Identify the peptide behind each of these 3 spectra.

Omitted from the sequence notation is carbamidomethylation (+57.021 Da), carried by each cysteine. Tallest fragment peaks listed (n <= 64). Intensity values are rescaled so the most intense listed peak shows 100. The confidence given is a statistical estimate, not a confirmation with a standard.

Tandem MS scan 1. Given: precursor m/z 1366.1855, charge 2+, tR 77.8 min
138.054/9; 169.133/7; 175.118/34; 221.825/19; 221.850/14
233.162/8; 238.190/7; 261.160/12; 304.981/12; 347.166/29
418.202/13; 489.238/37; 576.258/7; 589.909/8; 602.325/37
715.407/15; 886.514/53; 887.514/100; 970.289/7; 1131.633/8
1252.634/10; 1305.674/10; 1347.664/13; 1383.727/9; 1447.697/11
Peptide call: FLEAPVSGNQQLSNDGM(+15.99)LVILAAGDR [90%]
Molecular formula: C117H191N33O40S | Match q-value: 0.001 | Order not fixed by the main ion series: F1-L2, E3-L12, S13-D15, G16-V19, G24-D25
Ion assignments:
- 489.238: y(5)
- 602.325: y(6)
- 175.118: y(1)
- 347.166: y(3)
- 715.407: y(7)
- 418.202: y(4)
- 261.160: b(2)
- 1447.697: y(14)
- 1131.633: y(11)
- 233.162: a(2)

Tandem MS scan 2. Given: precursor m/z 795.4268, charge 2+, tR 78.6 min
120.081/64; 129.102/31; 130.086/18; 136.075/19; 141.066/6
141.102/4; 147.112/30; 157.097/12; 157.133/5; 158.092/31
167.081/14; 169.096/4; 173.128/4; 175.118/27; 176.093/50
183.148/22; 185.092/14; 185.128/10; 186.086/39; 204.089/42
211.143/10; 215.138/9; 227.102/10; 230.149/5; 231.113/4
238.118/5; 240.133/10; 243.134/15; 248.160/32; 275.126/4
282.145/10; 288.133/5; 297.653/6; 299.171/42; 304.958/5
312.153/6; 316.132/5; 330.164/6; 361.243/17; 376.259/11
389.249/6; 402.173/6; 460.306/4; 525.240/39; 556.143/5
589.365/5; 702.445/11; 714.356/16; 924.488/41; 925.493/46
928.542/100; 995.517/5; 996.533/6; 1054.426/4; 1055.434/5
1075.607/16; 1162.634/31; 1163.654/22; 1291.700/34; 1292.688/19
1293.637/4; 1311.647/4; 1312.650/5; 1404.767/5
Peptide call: NALESFPELTVITR [99%]
Molecular formula: C71H116N18O23 | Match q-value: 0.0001 | Order not fixed by the main ion series: N1-A2, P7-E8, T10-V11, I12-T13
Ion assignments:
- 928.542: y(8)
- 120.081: imm(F)
- 299.171: b(3)
- 186.086: b(2)
- 1291.700: y(11)
- 158.092: a(2)
- 1162.634: y(10)
- 175.118: y(1)
- 1075.607: y(9)
- 702.445: y(6)
- 282.145: b(3)-NH3
- 312.153: internal-LES-H2O
- 330.164: internal-LES
- 389.249: y(3)
- 589.365: y(5)
- 1404.767: y(12)

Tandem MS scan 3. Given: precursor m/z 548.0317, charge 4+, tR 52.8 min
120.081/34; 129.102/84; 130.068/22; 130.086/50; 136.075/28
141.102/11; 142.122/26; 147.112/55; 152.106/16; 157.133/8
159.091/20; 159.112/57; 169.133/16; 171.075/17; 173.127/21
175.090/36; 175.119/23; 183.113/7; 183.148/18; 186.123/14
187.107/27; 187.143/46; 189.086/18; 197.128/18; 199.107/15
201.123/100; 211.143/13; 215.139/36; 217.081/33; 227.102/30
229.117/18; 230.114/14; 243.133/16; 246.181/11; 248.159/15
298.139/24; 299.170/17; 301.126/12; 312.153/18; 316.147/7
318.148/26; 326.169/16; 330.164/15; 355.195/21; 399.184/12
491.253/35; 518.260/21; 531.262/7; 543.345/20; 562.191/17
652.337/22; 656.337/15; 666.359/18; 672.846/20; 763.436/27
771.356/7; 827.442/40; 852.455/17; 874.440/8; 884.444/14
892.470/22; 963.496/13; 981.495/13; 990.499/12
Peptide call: LTDISVTDPEKYPHM(+15.99)LSVK [90%]
Molecular formula: C97H157N23O32S | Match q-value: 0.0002 | Order not fixed by the main ion series: L1-T2, I4-D8, P9-K11, P13-S17
Ion assignments:
- 129.102: y(1)-H2O
- 147.112: y(1)
- 130.086: y(1)-NH3
- 187.143: a(2)
- 827.442: y(7)
- 215.139: b(2)
- 136.075: imm(Y)
- 298.139: internal-DIS-H2O
- 355.195: internal-PEK
- 518.260: internal-PEKY
- 672.846: y(11)(2+)
- 197.128: b(2)-H2O
- 312.153: b(3)-H2O
- 330.164: b(3)
- 990.499: y(8)
- 246.181: y(2)
- 316.147: internal-DIS

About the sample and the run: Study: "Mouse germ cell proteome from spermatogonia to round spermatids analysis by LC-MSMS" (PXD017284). The sample analysed here came from Mus musculus. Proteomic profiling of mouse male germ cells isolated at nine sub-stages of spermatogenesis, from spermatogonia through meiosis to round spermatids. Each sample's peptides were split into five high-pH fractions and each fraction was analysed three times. Conditions of this sample: material: male germ cells; fraction: fraction 3. For digestion, trypsin was used. Note that the data were acquired on Q Exactive HF with HCD fragmentation.